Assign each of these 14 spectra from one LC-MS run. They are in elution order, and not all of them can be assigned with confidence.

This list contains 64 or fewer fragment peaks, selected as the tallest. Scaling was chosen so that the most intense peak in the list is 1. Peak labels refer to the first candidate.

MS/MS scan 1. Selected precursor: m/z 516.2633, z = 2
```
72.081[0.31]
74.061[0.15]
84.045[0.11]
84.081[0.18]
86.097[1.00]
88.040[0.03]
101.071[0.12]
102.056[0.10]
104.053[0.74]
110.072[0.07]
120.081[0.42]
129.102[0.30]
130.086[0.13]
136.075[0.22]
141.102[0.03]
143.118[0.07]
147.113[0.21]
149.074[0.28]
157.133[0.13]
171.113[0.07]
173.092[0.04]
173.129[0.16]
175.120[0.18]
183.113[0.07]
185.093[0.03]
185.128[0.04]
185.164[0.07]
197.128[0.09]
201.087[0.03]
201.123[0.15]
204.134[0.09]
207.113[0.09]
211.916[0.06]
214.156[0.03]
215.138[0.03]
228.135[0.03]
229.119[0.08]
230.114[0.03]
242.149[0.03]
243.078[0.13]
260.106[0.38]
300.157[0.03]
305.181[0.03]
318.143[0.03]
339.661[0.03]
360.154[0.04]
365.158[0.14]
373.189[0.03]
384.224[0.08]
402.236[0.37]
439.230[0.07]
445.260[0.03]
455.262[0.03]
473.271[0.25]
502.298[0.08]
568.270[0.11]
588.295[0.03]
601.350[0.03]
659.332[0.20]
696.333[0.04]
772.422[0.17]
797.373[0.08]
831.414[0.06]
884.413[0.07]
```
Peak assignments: 86.097 (imm L/I), 104.053 (imm M), 260.106 (b2), 402.236 (y4), 129.102 (y1-H2O), 473.271 (y5), 147.113 (y1), 659.332 (y7), 84.081 (imm K-NH3), 772.422 (y8), 74.061 (imm T), 243.078 (b2-NH3), 130.086 (y1-NH3), 157.133 (internal-IA-CO), 101.071 (imm Q), 84.045 (imm Q-NH3), 204.134 (y2), 384.224 (y4-H2O), 185.128 (internal-IA), 373.189 (b3), 305.181 (y3), 588.295 (y6), 88.040 (imm D), 300.157 (internal-IAD), 228.135 (y5-H2O²⁺), 455.262 (y5-H2O), 242.149 (internal-QI), 214.156 (internal-QI-CO)
Hits:
- MQIADAPTGK 99%
Elemental formula: C43H74N12O15S

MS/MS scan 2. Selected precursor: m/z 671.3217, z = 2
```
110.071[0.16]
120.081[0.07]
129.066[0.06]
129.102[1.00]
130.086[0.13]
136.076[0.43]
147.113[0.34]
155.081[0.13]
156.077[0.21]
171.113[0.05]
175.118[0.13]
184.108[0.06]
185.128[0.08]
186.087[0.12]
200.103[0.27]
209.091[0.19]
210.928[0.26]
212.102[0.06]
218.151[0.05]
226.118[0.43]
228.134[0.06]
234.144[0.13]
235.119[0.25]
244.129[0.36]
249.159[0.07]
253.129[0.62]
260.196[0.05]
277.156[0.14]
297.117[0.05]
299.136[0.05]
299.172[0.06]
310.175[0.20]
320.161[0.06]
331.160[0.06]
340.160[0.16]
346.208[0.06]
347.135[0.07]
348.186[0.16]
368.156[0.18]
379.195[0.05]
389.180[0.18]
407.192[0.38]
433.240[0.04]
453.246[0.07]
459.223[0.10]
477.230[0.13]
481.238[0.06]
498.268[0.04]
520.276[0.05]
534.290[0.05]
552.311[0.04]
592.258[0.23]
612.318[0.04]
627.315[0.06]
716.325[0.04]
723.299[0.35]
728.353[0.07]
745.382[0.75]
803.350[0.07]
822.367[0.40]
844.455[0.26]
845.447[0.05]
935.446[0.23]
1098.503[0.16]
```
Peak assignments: 129.102 (y1-H2O), 136.076 (imm Y), 226.118 (b2-H2O), 822.367 (y7), 407.192 (b3), 244.129 (b2), 723.299 (y6), 147.113 (y1), 935.446 (y8), 592.258 (y5), 310.175 (b5²⁺), 389.180 (b3-H2O), 348.186 (y3), 1098.503 (y9), 277.156 (internal-YI), 130.086 (y1-NH3), 234.144 (y2), 477.230 (y4), 459.223 (y4-H2O), 249.159 (internal-YI-CO), 331.160 (y3-NH3), 520.276 (b4), 379.195 (a3)
Hits:
- DKYIVMDENSK 99%
Elemental formula: C57H92N14O21S
Looks chimeric with: AGAANIVPNSTGAAK [z=2] - 129.066 (b2), 200.103 (b3), 218.151 (y2), 346.208 (y4), 498.268 (b6), 534.290 (y6), 745.382 (y8), 844.455 (y9)

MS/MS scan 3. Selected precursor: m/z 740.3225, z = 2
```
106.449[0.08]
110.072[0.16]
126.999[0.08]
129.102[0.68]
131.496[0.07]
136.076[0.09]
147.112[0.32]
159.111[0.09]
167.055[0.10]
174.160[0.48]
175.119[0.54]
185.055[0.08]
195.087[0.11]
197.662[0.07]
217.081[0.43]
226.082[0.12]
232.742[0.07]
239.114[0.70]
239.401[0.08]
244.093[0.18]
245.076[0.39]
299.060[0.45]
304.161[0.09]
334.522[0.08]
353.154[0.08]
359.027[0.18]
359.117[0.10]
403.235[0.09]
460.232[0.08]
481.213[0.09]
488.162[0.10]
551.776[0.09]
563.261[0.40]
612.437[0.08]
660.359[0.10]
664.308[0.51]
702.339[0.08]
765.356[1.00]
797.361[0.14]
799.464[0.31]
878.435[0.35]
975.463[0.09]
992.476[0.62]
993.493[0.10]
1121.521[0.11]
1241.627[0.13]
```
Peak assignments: 765.356 (y6), 992.476 (y8), 175.119 (y1), 664.308 (y5), 217.081 (a2), 563.261 (y4), 245.076 (b2), 878.435 (y7), 244.093 (internal-EN), 226.082 (internal-EN-H2O), 1121.521 (y9), 359.117 (b3), 993.493 (y8 isotope), 488.162 (b4), 975.463 (y8-NH3), 304.161 (y2), 403.235 (y3)
Hits:
- DENENLTTC(+57.02)VER 99%
Elemental formula: C57H94N18O26S

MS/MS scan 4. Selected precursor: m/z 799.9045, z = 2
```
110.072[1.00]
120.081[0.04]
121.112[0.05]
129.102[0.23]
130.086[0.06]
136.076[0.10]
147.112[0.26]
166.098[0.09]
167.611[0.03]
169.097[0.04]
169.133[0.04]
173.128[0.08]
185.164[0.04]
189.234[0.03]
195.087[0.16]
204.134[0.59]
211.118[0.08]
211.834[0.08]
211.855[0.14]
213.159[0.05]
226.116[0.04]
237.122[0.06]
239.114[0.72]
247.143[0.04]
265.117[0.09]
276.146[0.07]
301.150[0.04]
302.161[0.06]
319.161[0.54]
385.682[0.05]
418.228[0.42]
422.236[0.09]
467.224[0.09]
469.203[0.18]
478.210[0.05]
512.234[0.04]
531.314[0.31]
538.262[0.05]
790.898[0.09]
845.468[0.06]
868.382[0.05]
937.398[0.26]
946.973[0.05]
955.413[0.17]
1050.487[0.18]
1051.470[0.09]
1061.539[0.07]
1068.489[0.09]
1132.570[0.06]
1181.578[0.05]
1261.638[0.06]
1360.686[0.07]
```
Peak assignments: 110.072 (imm H), 239.114 (b2), 204.134 (y2), 319.161 (y3), 418.228 (y4), 531.314 (y5), 937.398 (b9-H2O), 147.112 (y1), 129.102 (y1-H2O), 1050.487 (b10-H2O), 469.203 (b9-H2O²⁺), 955.413 (b9), 467.224 (b4), 1068.489 (b10), 790.898 (precursor-H2O²⁺), 1051.470 (b10-NH3), 211.118 (a2), 1061.539 (y10), 1360.686 (y13), 1132.570 (y11), 1261.638 (y12), 130.086 (y1-NH3), 845.468 (y8), 478.210 (b9²⁺), 213.159 (internal-IV), 538.262 (b5), 868.382 (b8), 1181.578 (b11), 301.150 (y3-H2O), 185.164 (internal-IV-CO)
Hits:
- HTVEATDNSIIVDGK 99%
Elemental formula: C67H111N19O26

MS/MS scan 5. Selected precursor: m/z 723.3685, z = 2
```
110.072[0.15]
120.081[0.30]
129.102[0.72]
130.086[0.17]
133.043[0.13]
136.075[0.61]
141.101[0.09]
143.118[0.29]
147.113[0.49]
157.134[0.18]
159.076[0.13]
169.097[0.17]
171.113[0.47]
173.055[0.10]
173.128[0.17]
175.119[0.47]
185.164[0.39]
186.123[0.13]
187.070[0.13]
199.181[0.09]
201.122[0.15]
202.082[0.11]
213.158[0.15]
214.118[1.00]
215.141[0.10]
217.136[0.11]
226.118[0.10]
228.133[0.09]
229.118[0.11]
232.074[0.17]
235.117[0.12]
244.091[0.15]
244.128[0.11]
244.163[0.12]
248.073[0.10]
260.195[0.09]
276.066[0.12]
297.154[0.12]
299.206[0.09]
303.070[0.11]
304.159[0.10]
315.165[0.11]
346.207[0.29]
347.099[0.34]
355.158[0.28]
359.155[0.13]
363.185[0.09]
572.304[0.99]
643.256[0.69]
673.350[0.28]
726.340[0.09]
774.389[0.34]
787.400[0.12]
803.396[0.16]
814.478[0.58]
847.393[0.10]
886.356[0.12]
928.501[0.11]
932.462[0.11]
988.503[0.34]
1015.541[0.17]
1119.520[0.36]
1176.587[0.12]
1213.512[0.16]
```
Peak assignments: 214.118 (b3), 572.304 (y5), 129.102 (y1-H2O), 147.113 (y1), 1119.520 (y10), 988.503 (y9), 774.389 (y7), 346.207 (y3), 673.350 (y6), 355.158 (internal-PEQ), 130.086 (y1-NH3), 201.122 (y2-NH3), 186.123 (a3)
Hits:
- GGVIMDVTTPEQAK 99%
Elemental formula: C61H104N16O22S

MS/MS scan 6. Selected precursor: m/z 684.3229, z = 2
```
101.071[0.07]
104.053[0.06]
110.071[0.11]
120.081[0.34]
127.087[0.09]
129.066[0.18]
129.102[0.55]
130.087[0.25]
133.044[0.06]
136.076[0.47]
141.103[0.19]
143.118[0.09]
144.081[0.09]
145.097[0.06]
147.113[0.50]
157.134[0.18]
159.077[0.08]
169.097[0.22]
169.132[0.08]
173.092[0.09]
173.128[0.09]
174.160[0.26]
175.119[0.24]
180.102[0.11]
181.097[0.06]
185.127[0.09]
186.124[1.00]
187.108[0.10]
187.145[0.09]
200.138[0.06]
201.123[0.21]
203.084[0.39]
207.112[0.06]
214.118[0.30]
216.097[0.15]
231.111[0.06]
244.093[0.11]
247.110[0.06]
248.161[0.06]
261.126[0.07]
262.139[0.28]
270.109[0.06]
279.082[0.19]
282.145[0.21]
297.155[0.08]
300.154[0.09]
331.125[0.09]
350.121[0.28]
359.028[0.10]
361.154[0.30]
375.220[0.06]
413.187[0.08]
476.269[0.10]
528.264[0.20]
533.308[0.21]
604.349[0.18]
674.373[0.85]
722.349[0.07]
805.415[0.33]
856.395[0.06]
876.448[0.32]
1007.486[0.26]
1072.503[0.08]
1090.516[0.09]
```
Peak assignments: 186.124 (a2), 674.373 (y6), 129.102 (y1-H2O), 147.113 (y1), 805.415 (y7), 876.448 (y8), 214.118 (b2), 361.154 (b3), 262.139 (y2), 350.121 (internal-M(+15.99)MA), 1007.486 (y9), 130.087 (y1-NH3), 282.145 (internal-PTT-H2O), 528.264 (internal-PTTID), 476.269 (y4), 300.154 (internal-PTT), 1090.516 (y10-CH4SO), 297.155 (b3-CH4SO), 375.220 (y3), 104.053 (imm M)
Hits:
- NVM(+15.99)MAMPTTIDK 99%
Elemental formula: C56H98N14O19S3

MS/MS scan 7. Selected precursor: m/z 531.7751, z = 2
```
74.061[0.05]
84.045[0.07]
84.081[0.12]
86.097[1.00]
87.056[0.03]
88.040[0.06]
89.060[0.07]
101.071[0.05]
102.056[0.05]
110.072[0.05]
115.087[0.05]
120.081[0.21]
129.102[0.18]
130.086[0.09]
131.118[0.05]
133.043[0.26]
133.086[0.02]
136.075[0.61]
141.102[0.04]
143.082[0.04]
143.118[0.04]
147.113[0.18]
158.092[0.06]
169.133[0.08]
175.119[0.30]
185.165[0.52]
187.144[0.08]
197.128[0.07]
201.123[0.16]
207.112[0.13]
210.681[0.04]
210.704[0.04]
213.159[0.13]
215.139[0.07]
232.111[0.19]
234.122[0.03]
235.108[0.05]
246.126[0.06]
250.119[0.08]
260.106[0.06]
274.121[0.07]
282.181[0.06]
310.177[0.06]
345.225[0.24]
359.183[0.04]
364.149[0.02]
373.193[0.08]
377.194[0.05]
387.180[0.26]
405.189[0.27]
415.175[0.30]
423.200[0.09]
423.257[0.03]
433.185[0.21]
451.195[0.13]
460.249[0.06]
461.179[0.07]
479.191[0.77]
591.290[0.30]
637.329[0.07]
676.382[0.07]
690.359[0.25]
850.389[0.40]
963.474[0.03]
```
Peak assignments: 86.097 (imm L/I), 185.165 (a2), 850.389 (y7), 175.119 (y1), 591.290 (y5), 133.043 (imm C(cam)), 690.359 (y6), 345.225 (y3), 213.159 (b2), 373.193 (b3), 460.249 (y4), 88.040 (imm D), 158.092 (y1-NH3), 963.474 (y8)
Hits:
- VLC(+57.02)VMDAVR 99%
Elemental formula: C44H79N13O13S2

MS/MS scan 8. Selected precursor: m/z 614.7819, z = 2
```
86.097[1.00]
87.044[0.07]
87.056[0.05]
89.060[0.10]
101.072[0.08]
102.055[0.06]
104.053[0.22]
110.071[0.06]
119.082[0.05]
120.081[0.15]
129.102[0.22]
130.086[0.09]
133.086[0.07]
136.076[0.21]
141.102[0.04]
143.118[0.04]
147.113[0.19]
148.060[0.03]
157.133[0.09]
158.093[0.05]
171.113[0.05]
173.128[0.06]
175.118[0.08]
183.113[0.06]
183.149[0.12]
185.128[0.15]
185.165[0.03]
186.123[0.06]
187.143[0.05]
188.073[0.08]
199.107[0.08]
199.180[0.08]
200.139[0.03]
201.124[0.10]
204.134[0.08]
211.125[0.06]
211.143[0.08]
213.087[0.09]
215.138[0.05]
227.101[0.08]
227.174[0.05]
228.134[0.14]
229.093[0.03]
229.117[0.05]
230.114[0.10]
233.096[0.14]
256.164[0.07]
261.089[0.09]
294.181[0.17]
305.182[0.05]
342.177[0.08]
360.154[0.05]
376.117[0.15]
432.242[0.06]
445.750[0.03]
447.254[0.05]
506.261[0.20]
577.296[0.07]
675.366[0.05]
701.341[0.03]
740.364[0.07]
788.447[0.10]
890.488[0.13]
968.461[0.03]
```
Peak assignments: 86.097 (imm L/I), 104.053 (imm M), 129.102 (y1-H2O), 136.076 (imm Y), 506.261 (y4), 147.113 (y1), 294.181 (y2), 120.081 (imm F), 376.117 (b3), 233.096 (a2), 201.124 (internal-DL-CO), 213.087 (internal-PD), 130.086 (y1-NH3), 261.089 (b2), 577.296 (y5), 740.364 (y6), 102.055 (imm E), 360.154 (internal-PDF), 229.117 (internal-DL), 968.461 (y8)
Hits:
- MEDLYAPDFK 99%
Elemental formula: C56H81N11O18S

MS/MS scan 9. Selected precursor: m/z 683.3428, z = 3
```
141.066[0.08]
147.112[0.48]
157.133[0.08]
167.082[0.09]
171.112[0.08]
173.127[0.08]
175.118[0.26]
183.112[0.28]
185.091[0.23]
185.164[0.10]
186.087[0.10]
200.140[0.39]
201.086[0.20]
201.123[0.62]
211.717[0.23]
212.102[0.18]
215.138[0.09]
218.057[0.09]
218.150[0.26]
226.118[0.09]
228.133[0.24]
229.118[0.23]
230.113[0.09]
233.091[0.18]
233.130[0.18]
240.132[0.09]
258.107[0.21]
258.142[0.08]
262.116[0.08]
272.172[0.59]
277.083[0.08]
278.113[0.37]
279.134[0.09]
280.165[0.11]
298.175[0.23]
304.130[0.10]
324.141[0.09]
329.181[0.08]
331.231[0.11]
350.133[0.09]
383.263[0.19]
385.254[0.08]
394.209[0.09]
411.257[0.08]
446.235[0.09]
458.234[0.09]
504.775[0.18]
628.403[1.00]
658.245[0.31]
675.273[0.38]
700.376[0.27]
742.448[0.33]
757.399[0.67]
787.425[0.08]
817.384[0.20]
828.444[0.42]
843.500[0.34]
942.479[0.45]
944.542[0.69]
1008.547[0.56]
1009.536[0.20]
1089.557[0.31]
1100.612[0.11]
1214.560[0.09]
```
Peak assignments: 628.403 (y6), 944.542 (y9), 201.123 (y2-NH3), 147.112 (y1), 200.140 (y2-H2O), 675.273 (b7), 843.500 (y8), 742.448 (y7), 658.245 (b7-NH3), 218.150 (y2), 298.175 (internal-PSL), 1100.612 (y11), 280.165 (internal-PSL-H2O), 331.231 (y3), 304.130 (internal-M(+15.99)GV), 240.132 (internal-GVT-H2O), 258.142 (internal-GVT), 411.257 (internal-PSLI)
Hits:
- AANDM(+15.99)GVIC(+57.02)GVTTNPSLIAK 90%
Elemental formula: C85H146N24O30S2

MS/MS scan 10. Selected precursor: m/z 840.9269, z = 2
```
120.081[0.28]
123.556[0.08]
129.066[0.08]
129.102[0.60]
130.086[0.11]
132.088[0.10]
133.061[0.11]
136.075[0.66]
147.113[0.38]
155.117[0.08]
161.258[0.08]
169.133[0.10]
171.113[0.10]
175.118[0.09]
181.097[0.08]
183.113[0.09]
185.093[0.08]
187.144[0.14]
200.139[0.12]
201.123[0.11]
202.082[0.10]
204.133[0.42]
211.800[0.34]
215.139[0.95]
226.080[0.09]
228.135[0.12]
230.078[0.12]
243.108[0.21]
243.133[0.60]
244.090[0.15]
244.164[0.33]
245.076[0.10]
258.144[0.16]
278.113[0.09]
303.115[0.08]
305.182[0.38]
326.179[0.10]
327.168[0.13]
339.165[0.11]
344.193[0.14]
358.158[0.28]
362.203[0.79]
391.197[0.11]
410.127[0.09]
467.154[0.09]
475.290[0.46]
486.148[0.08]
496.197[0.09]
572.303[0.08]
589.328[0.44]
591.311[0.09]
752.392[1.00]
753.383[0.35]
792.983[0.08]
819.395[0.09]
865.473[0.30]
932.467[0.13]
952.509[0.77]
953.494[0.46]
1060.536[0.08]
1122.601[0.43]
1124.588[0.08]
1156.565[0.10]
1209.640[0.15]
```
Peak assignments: 752.392 (y7), 215.139 (a2), 362.203 (y4), 952.509 (y9), 136.075 (imm Y), 129.102 (y1-H2O), 243.133 (b2), 475.290 (y5), 589.328 (y6), 1122.601 (y11), 204.133 (y2), 147.113 (y1), 305.182 (y3), 753.383 (y7 isotope), 865.473 (y8), 358.158 (b3), 258.144 (internal-SGL), 1209.640 (y12), 344.193 (y4-H2O), 230.078 (internal-DN), 228.135 (internal-NL), 200.139 (internal-NL-CO), 391.197 (internal-IYN), 130.086 (y1-NH3), 201.123 (internal-LS), 202.082 (internal-NS), 171.113 (internal-GL), 245.076 (internal-ED), 278.113 (internal-YN), 183.113 (internal-LS-H2O), 572.303 (y6-NH3)
Hits:
- IEDNSGLSIYNLGTGK 99%
Elemental formula: C72H117N19O27

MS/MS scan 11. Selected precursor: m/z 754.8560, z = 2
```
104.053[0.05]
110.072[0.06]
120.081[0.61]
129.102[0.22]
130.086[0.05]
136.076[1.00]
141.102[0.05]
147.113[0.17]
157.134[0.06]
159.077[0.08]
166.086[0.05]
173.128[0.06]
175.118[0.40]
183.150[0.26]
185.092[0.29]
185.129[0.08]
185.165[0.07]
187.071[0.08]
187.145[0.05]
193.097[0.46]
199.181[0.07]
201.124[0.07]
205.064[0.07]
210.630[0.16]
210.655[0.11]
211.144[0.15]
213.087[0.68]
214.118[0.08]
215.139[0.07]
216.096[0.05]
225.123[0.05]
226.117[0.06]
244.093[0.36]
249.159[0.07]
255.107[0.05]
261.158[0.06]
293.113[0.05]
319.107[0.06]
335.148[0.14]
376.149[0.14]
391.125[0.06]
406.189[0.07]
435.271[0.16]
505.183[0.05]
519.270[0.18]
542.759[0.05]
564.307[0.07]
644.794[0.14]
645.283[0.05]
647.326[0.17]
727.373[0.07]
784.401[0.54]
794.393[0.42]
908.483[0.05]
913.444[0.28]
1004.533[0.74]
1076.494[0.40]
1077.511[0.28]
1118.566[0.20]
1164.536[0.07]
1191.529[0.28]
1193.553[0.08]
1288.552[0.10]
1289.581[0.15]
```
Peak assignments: 1004.533 (y8), 120.081 (imm F), 794.393 (y6), 175.118 (y1), 244.093 (b3), 1118.566 (y9), 519.270 (y4), 647.326 (y5), 335.148 (y2), 187.071 (b2), 159.077 (a2), 406.189 (y3), 319.107 (internal-GM(+15.99)N), 391.125 (b4), 104.053 (imm M), 216.096 (a3)
Hits:
- DAGM(+15.99)NPIFQLAC(+57.02)R 99%
Elemental formula: C63H101N19O20S2

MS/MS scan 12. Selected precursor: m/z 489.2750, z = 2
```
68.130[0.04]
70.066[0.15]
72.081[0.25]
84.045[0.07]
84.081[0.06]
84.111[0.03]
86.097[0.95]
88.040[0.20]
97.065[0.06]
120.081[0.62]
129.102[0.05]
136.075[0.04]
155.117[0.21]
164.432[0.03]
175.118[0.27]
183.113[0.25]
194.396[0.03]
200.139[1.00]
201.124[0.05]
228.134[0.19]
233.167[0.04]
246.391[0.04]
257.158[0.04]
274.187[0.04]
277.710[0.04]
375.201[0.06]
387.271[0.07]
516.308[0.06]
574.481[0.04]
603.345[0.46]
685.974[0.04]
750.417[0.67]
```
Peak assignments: 200.139 (a2), 86.097 (imm L/I), 750.417 (y6), 120.081 (imm F), 603.345 (y5), 175.118 (y1), 72.081 (imm V), 228.134 (b2), 387.271 (y3), 84.045 (imm E-H2O), 375.201 (b3), 516.308 (y4), 257.158 (y2-NH3), 274.187 (y2)
Hits:
- NLFSELVR 99%
Elemental formula: C44H72N12O13

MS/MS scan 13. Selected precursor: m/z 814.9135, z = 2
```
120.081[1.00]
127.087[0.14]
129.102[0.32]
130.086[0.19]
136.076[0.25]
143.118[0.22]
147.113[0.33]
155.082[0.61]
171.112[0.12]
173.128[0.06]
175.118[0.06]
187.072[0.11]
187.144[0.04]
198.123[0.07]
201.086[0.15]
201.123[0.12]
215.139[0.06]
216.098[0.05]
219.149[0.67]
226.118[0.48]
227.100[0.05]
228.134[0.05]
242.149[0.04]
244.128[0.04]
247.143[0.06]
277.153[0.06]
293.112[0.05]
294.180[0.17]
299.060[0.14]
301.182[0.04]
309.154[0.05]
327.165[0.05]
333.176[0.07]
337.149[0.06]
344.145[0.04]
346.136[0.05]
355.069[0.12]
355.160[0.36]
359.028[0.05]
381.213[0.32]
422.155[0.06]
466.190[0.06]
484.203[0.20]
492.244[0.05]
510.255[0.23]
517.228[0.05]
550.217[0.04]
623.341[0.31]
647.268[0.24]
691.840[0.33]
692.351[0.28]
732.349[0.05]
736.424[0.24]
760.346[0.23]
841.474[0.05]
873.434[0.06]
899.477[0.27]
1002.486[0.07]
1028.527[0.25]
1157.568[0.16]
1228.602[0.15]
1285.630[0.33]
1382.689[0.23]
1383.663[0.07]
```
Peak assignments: 120.081 (imm F), 219.149 (a2), 155.082 (internal-PG), 226.118 (internal-PGA), 355.160 (internal-PGAE), 691.840 (y12²⁺), 1285.630 (y11), 147.113 (y1), 381.213 (y3), 129.102 (y1-H2O), 623.341 (y5), 692.351 (y12²⁺ isotope), 899.477 (y7), 1028.527 (y8), 136.076 (imm Y), 736.424 (y6), 647.268 (internal-PGAEEY), 1382.689 (y12), 510.255 (y4), 484.203 (internal-PGAEE), 130.086 (y1-NH3), 294.180 (y2), 1157.568 (y9), 1228.602 (y10), 201.086 (internal-AE), 127.087 (internal-PG-CO), 247.143 (b2), 422.155 (internal-EEY), 277.153 (y2-NH3), 492.244 (y4-H2O), 293.112 (internal-EY)
Hits:
- FVPGAEEYIIESFK 50%
- FVPGAEEYILESFK 50%
I/L variants: identical fragment masses.

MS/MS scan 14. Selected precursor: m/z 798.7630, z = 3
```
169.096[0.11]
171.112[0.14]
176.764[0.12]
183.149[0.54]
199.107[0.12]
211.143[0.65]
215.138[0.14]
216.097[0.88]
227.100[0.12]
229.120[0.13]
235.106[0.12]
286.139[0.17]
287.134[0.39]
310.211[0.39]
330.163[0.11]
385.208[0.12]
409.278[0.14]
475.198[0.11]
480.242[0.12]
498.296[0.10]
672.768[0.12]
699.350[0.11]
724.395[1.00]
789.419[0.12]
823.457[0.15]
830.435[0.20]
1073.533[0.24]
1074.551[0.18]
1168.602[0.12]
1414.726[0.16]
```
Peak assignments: 724.395 (y6), 216.097 (b2), 211.143 (internal-PI), 183.149 (internal-PI-CO), 287.134 (b3), 310.211 (internal-PIV), 1073.533 (y9), 1074.551 (y9 isotope), 286.139 (internal-GLD), 1414.726 (y12), 823.457 (y7), 215.138 (internal-IT), 171.112 (internal-GL), 409.278 (internal-PIVV), 229.120 (internal-LD), 227.100 (internal-PE), 385.208 (internal-VGLD), 1168.602 (y10-H2O), 480.242 (b5-NH3), 199.107 (internal-PE-CO), 169.096 (internal-AP), 699.350 (y12-NH3²⁺), 498.296 (y4)
Hits:
- TNAPIVVGLDPMLSYVPEHITK 90%
Elemental formula: C109H176N26O32S

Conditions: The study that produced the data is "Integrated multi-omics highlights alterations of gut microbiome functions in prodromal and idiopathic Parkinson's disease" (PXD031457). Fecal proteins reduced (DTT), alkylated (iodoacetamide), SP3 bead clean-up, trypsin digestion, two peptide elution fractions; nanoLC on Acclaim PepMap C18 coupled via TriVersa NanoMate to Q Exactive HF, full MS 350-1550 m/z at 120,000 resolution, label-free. The sample: organism: human gut metagenome; material: feces. Protease for the digest: trypsin. Analysis was carried out on Q Exactive HF.